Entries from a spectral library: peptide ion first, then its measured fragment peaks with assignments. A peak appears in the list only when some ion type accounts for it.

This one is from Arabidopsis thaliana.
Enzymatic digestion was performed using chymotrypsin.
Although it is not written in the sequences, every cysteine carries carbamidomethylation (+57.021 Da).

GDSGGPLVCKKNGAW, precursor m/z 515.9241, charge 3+
453.177[2] = b6-H2O
538.288[2] = y9^2+
566.257[5] = b7-H2O
575.292[9] = y5
635.809[2] = b13^2+
703.389[9] = y6
863.414[21] = y7
962.489[10] = y8
1155.605[4] = y10-NH3
1172.630[34] = y10
1229.648[44] = y11
1286.671[70] = y12
1355.681[12] = y13-H2O
1373.703[100] = y13
1470.719[16] = y14-H2O
Probability correct: 0.99